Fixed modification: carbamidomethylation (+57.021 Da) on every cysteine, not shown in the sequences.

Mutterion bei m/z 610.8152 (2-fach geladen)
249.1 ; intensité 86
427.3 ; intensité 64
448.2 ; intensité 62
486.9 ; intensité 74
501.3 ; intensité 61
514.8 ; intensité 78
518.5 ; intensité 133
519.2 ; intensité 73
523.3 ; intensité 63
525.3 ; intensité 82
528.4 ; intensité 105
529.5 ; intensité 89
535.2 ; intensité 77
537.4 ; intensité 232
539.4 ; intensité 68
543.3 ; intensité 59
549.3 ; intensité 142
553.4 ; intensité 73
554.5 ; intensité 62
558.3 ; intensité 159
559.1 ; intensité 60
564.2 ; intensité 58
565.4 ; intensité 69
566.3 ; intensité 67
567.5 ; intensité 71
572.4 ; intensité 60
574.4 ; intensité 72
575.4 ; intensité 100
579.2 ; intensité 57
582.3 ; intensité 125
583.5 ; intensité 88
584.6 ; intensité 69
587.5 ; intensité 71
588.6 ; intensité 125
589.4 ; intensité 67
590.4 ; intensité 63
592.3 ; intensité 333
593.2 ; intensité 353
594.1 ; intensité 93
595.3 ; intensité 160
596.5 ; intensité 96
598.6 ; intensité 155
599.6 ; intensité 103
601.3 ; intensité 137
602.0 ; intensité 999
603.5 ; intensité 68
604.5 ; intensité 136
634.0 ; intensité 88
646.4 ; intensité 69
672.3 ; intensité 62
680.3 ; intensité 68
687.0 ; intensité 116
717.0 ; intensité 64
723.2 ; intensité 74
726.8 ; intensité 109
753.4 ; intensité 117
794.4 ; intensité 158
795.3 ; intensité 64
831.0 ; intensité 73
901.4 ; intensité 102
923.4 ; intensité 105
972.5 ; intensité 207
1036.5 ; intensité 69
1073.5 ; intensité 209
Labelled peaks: 249.1 y(2); 448.2 y(4); 549.3 y(5); 680.3 y(6); 794.4 y(7); 923.4 y(8); 1036.5 y(9); 427.3 b(4); 672.3 b(6); 901.4 b(8); 972.5 b(9); 1073.5 b(10); 537.4 b(10)++; 523.3 b(5)-H2O; 602.0 precursor-H2O++; 795.3 y(7) isotope
Candidates, best first:
* LALENMTKATE 99%
Modified residues: none; Error: +3.3 ppm; Bond coverage: 9 of 10; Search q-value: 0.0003; Precursor neutral mass: 1219.616 Da; Residues the ladder does not order: L1-A2

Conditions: Spectra from Orbitrap Fusion ETD, fragmentation method CID. MS2 resolution: low (0.5 m/z tolerance). Origin: chemical peptide synthesis.